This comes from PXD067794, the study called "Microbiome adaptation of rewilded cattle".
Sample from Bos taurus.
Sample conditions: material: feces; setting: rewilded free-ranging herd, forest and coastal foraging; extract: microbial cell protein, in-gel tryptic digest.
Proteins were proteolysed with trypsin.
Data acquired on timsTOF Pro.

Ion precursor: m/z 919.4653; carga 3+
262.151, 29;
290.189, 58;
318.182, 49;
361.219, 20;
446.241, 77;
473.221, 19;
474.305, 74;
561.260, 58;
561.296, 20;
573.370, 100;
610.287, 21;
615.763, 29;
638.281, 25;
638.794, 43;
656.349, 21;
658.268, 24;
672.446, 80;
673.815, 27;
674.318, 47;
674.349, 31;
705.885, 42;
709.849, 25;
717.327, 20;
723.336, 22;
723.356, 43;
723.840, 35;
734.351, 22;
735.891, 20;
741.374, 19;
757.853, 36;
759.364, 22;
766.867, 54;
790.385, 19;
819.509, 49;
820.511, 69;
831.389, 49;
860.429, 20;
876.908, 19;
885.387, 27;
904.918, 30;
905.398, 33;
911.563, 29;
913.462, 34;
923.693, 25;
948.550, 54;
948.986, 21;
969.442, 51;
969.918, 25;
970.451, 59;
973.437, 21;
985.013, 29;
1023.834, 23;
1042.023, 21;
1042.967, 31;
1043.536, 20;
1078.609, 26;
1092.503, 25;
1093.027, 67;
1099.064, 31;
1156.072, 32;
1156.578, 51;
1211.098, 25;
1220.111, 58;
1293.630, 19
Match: IFQDLDADKDGTVNFEEFVVLVSR [fairly confident, 90%]
Mass error: +1.3 ppm | Matched intensity: 32% | Backbone bonds with an ion: 9 of 23 | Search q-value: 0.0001 | Organism: Bos taurus | Observed mass: 2755.374 Da | Stretches of unproven order: I1-V13, F15-E16, S23-R24
Peak assignments: 262.151: y2; 361.219: y3; 474.305: y4; 573.370: y5; 672.446: y6; 709.849: b13++; 757.853: b14-H2O++; 766.867: b14++; 819.509: y7; 831.389: b15-H2O++; 904.918: b16++; 913.462: prec-H2O+++; 948.550: y8; 969.442: b17++; 1042.967: b18++; 1092.503: b19++